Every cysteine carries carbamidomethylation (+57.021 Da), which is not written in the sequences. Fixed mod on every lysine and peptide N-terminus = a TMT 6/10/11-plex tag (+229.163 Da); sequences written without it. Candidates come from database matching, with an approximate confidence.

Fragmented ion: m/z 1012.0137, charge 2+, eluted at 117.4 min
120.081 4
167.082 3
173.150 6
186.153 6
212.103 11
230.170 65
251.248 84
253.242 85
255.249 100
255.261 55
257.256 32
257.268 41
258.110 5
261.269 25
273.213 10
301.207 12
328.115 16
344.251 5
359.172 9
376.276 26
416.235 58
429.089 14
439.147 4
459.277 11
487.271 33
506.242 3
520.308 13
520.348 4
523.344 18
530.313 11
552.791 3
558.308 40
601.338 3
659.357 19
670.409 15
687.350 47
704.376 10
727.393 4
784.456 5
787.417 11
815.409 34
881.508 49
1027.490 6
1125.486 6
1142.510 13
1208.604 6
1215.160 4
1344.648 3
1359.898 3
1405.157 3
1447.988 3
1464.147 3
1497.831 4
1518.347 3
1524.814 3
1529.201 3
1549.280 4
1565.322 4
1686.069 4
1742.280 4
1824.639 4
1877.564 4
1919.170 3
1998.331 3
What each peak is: 376.276 = y1, 523.344 = y2, 670.409 = y3, 784.456 = y4, 881.508 = y5, 1208.604 = y8, 301.207 = b1, 416.235 = b2, 487.271 = b3, 558.308 = b4, 687.350 = b5, 815.409 = b6, 1027.490 = b8, 1142.510 = b9, 1125.486 = b9-17, 273.213 = a1, 459.277 = a3, 530.313 = a4, 659.357 = a5, 787.417 = a6, 258.110 = DAA internal, 328.115 = PDD internal, 359.172 = PNF internal, 506.242 = PNFF internal, 120.081 = imm. F, 230.170 = intact tag
Best match: ADAAEQPDDPNFFK, probability 0.99
Modified residues: only the fixed ones | Share of listed intensity explained: 48% | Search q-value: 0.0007 | Neutral mass: 2022.013 Da | Residues whose order the peaks leave open: P7-D8

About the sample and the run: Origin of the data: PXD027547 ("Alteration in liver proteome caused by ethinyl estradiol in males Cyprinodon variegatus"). The sample was sourced from Cyprinodon variegatus. Protein cleavage by trypsin. MS used: LTQ Orbitrap Elite.